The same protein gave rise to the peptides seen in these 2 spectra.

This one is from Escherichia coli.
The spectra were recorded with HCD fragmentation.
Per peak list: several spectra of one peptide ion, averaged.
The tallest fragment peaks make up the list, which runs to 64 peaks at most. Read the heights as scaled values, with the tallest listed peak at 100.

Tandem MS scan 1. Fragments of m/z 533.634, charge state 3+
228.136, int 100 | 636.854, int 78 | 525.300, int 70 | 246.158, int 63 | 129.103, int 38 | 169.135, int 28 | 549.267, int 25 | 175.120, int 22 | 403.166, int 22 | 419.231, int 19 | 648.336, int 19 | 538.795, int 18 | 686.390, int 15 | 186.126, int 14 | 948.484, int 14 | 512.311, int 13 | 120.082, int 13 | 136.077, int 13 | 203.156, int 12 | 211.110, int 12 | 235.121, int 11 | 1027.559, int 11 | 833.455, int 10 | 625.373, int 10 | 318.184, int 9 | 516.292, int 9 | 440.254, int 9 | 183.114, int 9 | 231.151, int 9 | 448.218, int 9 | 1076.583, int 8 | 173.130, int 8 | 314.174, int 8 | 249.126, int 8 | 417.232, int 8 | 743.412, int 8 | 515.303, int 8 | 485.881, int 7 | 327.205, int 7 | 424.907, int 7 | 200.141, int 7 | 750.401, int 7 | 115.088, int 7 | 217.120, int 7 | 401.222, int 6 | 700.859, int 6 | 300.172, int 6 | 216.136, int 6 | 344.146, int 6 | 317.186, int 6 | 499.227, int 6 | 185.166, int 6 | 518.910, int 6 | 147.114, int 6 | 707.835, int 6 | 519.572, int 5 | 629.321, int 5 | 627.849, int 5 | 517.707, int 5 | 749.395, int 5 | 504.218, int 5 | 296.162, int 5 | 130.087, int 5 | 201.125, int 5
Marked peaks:
y1 +R: 175.120
y2 +A: 246.158
y4 +SD: 448.218
y5 +T: 549.267
y6 +V: 648.336
y8 +GK: 833.455
y8 2+: 417.232
y9 +D: 948.484
y10 +K: 1076.583
y10 2+: 538.795
y12 2+ +PV: 636.854
y12 3+: 424.907
y13 2+ +V: 686.390
y14 2+ +N: 743.412
b2 +LN: 228.136
b3 +V: 327.205
y12-H2O 2+: 627.849
b2-NH3: 211.110
a2: 200.141
int VT-CO: 173.130
int VT-H2O: 183.114
int GK: 186.126
int VT: 201.125
int PVKD: 440.254
int PVKDGK: 625.373
Possible sequences:
#1 LNVPVKDGKVTSDAR (confidence 99%)

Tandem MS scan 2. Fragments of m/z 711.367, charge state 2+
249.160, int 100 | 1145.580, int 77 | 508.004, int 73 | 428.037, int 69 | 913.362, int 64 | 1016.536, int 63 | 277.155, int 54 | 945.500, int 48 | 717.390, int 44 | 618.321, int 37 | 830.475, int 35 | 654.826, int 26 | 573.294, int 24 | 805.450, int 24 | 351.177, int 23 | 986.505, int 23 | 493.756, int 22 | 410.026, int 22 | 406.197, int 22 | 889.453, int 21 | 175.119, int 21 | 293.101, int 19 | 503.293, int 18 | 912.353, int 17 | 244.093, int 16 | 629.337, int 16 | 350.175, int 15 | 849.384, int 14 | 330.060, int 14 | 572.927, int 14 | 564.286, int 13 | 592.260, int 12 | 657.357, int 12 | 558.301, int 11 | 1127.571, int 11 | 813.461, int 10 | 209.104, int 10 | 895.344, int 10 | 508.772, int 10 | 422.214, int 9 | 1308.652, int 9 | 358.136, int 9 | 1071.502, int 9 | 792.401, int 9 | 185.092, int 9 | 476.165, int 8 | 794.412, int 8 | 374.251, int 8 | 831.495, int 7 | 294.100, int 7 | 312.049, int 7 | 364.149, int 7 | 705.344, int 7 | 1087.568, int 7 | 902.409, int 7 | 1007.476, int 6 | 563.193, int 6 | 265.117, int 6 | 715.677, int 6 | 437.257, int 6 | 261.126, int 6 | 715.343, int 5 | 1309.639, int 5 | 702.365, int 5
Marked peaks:
y1 +R: 175.119
y3 +AK: 374.251
y4 +E: 503.293
y5 +D: 618.321
y6 +V: 717.390
y7 +L: 830.475
y8 +D: 945.500
y9 +A: 1016.536
y9 2+: 508.772
y10 +E: 1145.580
y10 2+: 573.294
y11 +Y: 1308.652
y11 2+: 654.826
b2 +LY: 277.155
b3 +E: 406.197
b5 +AD: 592.260
b6 +L: 705.344
y10-H2O: 1127.571
y10-H2O 2+: 564.286
a2: 249.160
precursor-H2O 2+: 702.365
int YEA: 364.149
y11 iso1: 1309.639
Possible sequences:
#1 LYEADLVDEAKR (confidence 99%)

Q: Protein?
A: Phosphoglycerate kinase (pgk, P0A799).

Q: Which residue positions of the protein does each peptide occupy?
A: LNVPVKDGKVTSDAR (22-36), LYEADLVDEAKR (233-244).

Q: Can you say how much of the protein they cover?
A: Coverage: 27 of 387 residues, 7%.